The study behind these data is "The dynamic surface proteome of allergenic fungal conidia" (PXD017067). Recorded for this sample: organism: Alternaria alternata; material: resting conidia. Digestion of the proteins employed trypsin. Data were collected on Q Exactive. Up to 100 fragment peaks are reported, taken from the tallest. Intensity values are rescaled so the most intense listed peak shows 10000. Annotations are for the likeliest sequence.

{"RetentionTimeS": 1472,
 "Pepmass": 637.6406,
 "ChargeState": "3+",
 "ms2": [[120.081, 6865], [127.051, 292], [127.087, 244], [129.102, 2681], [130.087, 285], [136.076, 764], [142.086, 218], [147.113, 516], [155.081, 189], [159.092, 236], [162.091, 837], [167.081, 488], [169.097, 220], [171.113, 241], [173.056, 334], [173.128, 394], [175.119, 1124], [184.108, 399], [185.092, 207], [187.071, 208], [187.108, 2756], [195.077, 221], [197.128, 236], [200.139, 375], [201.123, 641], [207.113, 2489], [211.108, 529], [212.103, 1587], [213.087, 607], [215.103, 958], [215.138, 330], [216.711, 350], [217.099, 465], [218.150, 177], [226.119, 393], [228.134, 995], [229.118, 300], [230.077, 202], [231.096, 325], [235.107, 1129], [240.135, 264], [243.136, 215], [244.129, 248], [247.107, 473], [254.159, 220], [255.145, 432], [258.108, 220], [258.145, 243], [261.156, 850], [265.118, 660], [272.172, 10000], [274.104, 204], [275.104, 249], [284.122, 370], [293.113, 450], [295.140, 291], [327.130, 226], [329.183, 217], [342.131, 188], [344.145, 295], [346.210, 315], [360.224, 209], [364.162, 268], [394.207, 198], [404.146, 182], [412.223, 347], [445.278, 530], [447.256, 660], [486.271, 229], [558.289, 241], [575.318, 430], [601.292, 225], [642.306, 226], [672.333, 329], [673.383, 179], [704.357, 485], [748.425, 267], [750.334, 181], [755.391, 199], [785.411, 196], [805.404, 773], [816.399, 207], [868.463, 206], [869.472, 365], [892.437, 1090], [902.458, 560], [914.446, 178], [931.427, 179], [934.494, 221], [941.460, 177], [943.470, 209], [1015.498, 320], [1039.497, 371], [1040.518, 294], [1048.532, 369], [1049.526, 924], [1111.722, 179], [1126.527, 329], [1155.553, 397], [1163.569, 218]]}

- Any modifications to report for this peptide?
  The answer is no.

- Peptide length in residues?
  18 residues in total.

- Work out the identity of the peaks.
  y1 +R = 175.119, y2 +P = 272.172, y4 +VD = 486.271, y5 +D = 601.292, y6 +A = 672.333, y7 +L = 785.411, y8 +E = 914.446, y9 +T = 1015.498, b2 +GD = 173.056, b3 +T = 274.104, y2-H2O = 254.159, y2-NH3 = 255.145, internal PDA = 284.122, internal NPD = 327.130, internal PDAKTE = 642.306

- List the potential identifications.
  GDTPNPDAKTELADVDPR
Confidence in the match: 99%

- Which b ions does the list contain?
  b2 and b3.